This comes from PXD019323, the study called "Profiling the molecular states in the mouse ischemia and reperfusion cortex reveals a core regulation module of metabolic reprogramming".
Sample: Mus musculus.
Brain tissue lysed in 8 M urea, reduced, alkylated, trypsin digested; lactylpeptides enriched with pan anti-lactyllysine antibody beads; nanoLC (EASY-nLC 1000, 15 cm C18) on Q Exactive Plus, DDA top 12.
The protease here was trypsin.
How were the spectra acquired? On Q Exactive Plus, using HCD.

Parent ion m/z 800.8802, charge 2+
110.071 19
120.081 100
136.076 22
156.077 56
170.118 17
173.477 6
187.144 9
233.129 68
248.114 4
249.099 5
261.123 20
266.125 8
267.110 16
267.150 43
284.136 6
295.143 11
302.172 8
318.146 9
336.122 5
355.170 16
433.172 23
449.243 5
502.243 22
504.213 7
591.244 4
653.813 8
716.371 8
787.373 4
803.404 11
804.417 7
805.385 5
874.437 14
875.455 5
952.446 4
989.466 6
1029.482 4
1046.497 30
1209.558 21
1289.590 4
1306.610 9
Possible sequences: {"FFPYGDASK(+86.04)FAQH": "fairly confident, 90%"}
PTMs: hydroxyisobutyrylation on K9
Calculated monoisotopic mass: 1599.7358 Da
Mass error: +6.3 ppm
Intensity explained: 90%
Cleavages seen: 11 of 12
Measured neutral mass: 1599.746 Da
Assigned peaks: [(110.071, "immonium H"), (120.081, "immonium F"), (136.076, "immonium Y"), (156.077, "y1"), (233.129, "internal PY-28"), (261.123, "internal PY"), (266.125, "y2-18"), (267.110, "y2-17"), (267.150, "a2"), (284.136, "y2"), (295.143, "b2"), (302.172, "internal SK(+86.04)"), (318.146, "internal PYG"), (336.122, "internal YGD"), (355.170, "y3"), (433.172, "internal PYGD"), (449.243, "internal SK(+86.04)F"), (502.243, "y4"), (504.213, "internal PYGDA"), (591.244, "internal PYGDAS"), (653.813, "y11^2"), (716.371, "y5"), (803.404, "y6"), (874.437, "y7"), (989.466, "y8"), (1029.482, "y9-17"), (1046.497, "y9"), (1209.558, "y10"), (1289.590, "y11-17"), (1306.610, "y11")]